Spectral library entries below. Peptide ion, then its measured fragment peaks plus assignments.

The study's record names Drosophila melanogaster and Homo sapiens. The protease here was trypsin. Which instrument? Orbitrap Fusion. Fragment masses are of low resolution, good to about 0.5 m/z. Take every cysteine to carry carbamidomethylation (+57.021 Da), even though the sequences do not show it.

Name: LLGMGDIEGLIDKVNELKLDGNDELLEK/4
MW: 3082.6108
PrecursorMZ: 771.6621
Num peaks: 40
113.1 5
129.1 13 y1-H2O
147.1 5 y1
199.2 65 a2
200.2 8
227.2 18 b2
276.1 6 y2
284.2 14 b3
339.2 5
361.1 7
389.2 7 y3
446.2 5
474.2 5
637.3 5 y11^2+
752.7 6 y20^3+
795.6 6 y21^3+
833.3 12 y22^3+
883.4 5
890.7 27 y24^3+
891.5 10
917.3 6 y8
929.6 5
934.1 6 y25^3+
934.8 7
947.5 6
953.5 100 y26^3+
954.4 14
986.6 7 y17^2+
990.8 9 y27^3+
991.4 9
1032.4 9 y9
1033.4 5 y9 M+1
1043.2 11 y18^2+
1044.1 6
1128.2 19 y20^2+
1129.1 11
1145.4 9 y10
1146.5 6 y10 M+1
1192.8 11 y21^2+
1193.7 5
Confidence in the match: confident